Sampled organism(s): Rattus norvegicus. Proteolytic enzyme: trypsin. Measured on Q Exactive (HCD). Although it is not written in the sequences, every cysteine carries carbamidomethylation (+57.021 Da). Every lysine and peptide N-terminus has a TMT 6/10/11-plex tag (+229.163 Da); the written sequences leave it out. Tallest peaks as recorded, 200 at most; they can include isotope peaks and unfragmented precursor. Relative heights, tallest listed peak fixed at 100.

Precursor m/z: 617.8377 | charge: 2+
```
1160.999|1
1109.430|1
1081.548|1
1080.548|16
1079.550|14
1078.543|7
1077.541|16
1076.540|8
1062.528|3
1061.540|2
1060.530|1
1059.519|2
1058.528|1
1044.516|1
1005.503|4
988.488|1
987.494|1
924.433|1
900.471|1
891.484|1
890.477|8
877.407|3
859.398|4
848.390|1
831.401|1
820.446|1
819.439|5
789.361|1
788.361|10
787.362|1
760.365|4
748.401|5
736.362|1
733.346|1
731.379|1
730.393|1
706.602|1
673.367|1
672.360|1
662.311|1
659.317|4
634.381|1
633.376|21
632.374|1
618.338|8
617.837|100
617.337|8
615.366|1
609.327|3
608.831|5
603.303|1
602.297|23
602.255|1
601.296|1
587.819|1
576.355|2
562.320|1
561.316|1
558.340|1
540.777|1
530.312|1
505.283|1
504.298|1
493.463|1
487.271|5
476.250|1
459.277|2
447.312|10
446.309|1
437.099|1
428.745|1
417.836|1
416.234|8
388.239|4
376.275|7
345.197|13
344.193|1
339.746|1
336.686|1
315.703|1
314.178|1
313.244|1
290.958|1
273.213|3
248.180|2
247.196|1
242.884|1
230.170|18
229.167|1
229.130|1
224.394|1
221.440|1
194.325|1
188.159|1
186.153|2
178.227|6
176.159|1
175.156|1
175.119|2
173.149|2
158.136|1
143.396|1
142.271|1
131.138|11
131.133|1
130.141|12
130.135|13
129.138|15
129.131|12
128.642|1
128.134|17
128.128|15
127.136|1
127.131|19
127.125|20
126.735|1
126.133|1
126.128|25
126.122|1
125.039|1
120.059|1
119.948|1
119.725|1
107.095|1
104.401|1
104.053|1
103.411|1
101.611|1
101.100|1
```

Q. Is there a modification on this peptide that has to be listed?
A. No, there is none to report.

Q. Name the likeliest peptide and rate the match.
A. DAADGEAK
Confidence: 99%
Alternative assignments: none found

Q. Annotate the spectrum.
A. tag reporter 126.122, tag reporter 126.128, tag reporter 126.133, tag reporter 127.125, tag reporter 127.131, tag reporter 127.136, tag reporter 128.128, tag reporter 128.134, tag reporter 129.131, tag reporter 129.138, tag reporter 130.135, tag reporter 130.141, tag reporter 131.133, tag reporter 131.138, cleaved tag 230.170, b1 345.197, y1 376.275, a2 388.239, b2 416.234, y2 447.312, a3 459.277, b3 487.271, y3-18 558.340, y3 576.355, b4 602.297, b4 M+1 603.303, precursor-18^2+ 608.831, precursor-18^2+ M+1 609.327, y4-18 615.366, precursor^2+ 617.837, precursor^2+ M+1 618.338, y4 633.376, y4 M+1 634.381, b5 659.317, y5-18 730.393, y5-17 731.379, y5 748.401, a6 760.365, b6 788.361, b6 M+1 789.361, y6 819.439, y6 M+1 820.446, a7 831.401, b7 859.398, y7 890.477, y7 M+1 891.484